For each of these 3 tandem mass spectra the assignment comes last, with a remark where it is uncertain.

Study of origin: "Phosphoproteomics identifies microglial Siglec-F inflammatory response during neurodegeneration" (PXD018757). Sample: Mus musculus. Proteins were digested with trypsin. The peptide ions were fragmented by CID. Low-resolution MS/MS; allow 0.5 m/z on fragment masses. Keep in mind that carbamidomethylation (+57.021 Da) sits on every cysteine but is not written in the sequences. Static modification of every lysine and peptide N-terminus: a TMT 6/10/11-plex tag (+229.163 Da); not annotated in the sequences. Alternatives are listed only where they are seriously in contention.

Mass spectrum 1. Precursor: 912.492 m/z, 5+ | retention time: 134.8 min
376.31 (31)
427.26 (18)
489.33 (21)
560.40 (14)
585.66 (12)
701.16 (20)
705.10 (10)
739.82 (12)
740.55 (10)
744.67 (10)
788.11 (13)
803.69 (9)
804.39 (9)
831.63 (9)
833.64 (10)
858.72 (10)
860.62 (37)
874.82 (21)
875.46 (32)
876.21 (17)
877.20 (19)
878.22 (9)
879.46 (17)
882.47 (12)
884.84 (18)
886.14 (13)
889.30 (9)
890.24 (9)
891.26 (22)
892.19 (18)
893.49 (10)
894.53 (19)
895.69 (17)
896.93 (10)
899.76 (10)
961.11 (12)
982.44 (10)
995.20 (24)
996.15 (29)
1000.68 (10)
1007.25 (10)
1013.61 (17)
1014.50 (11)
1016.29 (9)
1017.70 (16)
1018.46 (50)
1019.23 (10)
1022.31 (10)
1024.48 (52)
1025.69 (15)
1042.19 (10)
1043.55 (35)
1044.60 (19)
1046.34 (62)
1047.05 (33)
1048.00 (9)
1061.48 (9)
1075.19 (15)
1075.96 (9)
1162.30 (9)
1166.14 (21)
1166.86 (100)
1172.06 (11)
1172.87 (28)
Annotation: 376.31 y1 +K, 489.33 y2 +L, 560.40 y3 +A, 831.63 y6 +LSA, 1043.55 y8 +PD, 744.67 y10^2 +SK, 788.11 y11^2 +S, 427.26 b5^2, 860.62 b13^2, 1162.30 b18^2, 1044.60 y8 iso1
Assignment: VHEEEIAELQAQIQYAQISVEMDVSSKPDLSAALK with an M+1 precursor
Confidence: leaning

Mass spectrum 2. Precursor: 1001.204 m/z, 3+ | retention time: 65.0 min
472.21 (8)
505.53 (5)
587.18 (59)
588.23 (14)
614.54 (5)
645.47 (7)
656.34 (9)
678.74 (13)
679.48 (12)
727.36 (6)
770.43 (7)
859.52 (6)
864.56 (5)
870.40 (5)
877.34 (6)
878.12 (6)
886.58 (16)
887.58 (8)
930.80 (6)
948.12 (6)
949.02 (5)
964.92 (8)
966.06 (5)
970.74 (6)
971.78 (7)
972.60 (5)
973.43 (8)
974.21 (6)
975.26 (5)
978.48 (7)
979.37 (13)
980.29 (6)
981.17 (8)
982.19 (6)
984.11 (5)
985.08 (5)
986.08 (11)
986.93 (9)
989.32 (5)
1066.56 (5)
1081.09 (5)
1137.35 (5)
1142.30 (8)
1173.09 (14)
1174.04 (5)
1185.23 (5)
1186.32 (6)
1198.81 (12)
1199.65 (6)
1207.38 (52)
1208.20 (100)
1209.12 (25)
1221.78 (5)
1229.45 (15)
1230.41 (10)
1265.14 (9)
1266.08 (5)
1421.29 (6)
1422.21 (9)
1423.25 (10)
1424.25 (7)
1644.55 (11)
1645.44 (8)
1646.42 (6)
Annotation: nothing assigned
Assignment: no reliable match

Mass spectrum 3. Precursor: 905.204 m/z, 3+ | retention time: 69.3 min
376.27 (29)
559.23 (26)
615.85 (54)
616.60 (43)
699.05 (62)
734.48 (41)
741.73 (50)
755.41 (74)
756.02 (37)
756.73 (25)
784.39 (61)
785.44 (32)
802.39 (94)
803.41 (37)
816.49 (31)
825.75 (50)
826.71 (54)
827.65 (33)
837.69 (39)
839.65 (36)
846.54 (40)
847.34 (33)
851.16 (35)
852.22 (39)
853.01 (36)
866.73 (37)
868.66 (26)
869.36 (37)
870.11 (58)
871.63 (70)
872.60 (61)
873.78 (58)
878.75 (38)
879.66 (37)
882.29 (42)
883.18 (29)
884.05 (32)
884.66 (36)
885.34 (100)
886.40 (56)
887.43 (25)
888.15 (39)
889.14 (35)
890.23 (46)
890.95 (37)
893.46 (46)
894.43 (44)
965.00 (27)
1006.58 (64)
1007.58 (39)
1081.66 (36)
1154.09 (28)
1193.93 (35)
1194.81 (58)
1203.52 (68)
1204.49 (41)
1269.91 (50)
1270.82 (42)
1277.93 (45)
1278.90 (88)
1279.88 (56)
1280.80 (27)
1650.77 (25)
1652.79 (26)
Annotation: 784.39 y7, 1203.52 y11, 837.69 y13^2 +KL, 699.05 b8^2, 839.65 b11^2 +LPA, 965.00 b13^2 +NH, 1269.91 b19^2, 785.44 y7 iso1, 1204.49 y11 iso1
Assignment: QVRPVTEKLPANHPLLTGQR with an M+1 precursor
Confidence: leaning